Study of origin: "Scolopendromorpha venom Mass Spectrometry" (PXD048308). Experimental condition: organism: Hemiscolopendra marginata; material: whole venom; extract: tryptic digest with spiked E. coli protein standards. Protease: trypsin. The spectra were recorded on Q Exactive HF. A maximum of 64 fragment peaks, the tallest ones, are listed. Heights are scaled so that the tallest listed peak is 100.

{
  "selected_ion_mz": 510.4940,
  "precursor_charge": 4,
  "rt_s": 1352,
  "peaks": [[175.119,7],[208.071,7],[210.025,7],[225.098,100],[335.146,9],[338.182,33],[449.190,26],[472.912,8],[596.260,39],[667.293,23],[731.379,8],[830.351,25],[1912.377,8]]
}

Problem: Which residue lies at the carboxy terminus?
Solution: R, that is, arginine.

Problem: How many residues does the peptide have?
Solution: Length: 17 residues.

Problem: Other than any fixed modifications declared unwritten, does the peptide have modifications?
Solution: Yes. To be listed: carbamidomethylation on C16.

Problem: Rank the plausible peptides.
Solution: SHIVEGKGHTYYAFNC(+57.02)R, very strong, 99%

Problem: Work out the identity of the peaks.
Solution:
| m/z | ion |
|---|---|
| 175.12 | y1 |
| 335.15 | y2 |
| 449.19 | y3 |
| 596.26 | y4 |
| 667.29 | y5 |
| 830.35 | y6 |
| 225.10 | b2 |
| 338.18 | b3 |

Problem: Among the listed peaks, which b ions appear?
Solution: b2 and b3.